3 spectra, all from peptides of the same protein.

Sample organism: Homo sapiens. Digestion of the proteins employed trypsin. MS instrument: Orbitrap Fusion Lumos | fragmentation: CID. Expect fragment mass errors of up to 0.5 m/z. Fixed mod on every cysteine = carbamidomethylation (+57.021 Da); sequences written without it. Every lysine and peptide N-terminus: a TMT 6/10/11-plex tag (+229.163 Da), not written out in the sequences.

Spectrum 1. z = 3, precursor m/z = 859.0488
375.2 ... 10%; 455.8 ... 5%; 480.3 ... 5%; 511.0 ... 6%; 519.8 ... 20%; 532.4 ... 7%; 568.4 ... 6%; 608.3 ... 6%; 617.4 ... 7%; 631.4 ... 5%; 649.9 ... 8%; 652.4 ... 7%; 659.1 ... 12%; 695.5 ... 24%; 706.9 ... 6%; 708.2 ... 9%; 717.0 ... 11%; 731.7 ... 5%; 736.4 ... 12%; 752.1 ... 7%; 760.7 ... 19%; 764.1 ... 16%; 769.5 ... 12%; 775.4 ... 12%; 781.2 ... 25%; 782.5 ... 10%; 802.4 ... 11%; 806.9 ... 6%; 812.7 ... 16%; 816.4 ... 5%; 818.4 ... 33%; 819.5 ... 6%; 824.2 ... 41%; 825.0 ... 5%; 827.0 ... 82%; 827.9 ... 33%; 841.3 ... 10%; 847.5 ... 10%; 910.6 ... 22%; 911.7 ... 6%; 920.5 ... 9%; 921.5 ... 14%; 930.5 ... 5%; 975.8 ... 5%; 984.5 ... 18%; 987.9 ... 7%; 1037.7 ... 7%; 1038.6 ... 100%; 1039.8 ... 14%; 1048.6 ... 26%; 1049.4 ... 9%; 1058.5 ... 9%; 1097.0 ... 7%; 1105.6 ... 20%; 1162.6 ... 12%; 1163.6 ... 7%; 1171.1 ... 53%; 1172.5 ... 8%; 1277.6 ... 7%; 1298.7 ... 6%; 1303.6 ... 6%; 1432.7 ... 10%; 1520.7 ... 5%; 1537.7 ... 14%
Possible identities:
  QSSYSQQPYNNQGQQQNMES: almost certain
Interpreted peaks:
ion	m/z
b6(2+)	455.8
y4	480.3
b7(2+)	519.8
b3	532.4
b8(2+)	568.4
y5	608.3
b9(2+)	649.9
b4	695.5
b10(2+)	706.9
y6	736.4
b11(2+)	764.1
b5	782.5
b13-H2O(2+) or y7-NH3	847.5
b6	910.6
b6 M+1	911.7
b14(2+)	920.5
y8	921.5
b15-H2O(2+)	975.8
b15(2+)	984.5
b7	1038.6
b7 M+1	1039.8
b16(2+)	1048.6
b17(2+)	1105.6
b18(2+)	1171.1
y11	1277.6
b9	1298.7
y13-NH3	1520.7
y13	1537.7

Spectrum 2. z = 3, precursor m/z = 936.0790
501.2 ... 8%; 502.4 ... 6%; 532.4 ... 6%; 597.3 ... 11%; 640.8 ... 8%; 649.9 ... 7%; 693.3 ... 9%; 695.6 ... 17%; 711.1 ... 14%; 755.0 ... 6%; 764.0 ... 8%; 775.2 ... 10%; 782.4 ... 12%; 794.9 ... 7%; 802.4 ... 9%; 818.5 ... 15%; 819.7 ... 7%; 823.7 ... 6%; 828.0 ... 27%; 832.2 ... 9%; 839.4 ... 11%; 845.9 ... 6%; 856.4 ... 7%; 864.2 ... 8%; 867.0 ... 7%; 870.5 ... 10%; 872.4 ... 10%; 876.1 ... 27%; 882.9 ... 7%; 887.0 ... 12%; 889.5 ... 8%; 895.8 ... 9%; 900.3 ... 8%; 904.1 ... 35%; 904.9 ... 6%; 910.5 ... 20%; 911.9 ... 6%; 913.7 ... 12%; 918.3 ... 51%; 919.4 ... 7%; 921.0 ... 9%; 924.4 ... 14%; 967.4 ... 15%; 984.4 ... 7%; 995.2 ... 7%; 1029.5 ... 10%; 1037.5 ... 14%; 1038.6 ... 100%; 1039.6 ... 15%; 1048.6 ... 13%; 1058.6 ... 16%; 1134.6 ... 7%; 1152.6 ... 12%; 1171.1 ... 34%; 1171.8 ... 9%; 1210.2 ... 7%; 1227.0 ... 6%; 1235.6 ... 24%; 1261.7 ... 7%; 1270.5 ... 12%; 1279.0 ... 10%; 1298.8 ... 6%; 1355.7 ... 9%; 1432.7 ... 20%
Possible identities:
  QSSYSQQPYNNQGQQQNMESSGS: almost certain
Interpreted peaks:
ion	m/z
b3	532.4
y6	597.3
y7-H2O	693.3
b4	695.6
y7	711.1
b11(2+)	764.0
b5	782.4
b12(2+)	828.0
y8	839.4
b13(2+)	856.4
b6	910.5
y9	967.4
b7	1038.6
b7 M+1	1039.6
b16(2+)	1048.6
y11-H2O	1134.6
y11	1152.6
b18(2+)	1171.1
b19(2+)	1235.6
b20(2+)	1279.0
b9	1298.8

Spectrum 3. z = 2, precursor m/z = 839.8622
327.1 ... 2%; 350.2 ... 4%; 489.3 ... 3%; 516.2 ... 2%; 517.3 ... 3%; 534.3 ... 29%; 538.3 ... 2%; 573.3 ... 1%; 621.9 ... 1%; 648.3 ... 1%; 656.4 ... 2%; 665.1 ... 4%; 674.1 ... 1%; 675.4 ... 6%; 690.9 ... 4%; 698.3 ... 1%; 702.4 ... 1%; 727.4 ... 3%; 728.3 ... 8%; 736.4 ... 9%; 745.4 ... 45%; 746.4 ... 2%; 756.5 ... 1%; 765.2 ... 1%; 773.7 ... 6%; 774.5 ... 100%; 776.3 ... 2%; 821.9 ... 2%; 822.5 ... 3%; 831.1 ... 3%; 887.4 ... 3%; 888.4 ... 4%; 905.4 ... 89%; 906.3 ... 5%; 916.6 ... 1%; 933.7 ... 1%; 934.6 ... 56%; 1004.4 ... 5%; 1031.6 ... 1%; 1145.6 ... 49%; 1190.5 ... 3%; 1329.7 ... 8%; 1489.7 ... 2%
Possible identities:
  SGDWVCPNPSCGN: almost certain
Interpreted peaks:
ion	m/z
y3	350.2
b3	489.3
y5-H2O	516.2
y5-NH3	517.3
y5	534.3
b4	675.4
y7-H2O	727.4
y7-NH3	728.3
y7	745.4
y7 M+1	746.4
b5-H2O	756.5
b5	774.5
p-H2O(2+)	831.1
y8-H2O	887.4
y8-NH3	888.4
y8	905.4
y8 M+1	906.3
b6	934.6
y9	1004.4
b7	1031.6
b8	1145.6
y10	1190.5
b10	1329.7
b11	1489.7

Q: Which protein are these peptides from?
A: TATA-binding protein-associated factor 2N (TAF15, Q92804).

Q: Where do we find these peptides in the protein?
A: QSSYSQQPYNNQGQQQNMES (75-94), QSSYSQQPYNNQGQQQNMESSGS (75-97), SGDWVCPNPSCGN (355-367).

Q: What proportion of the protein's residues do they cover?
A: Covered: 36 of 592 residues = 6%.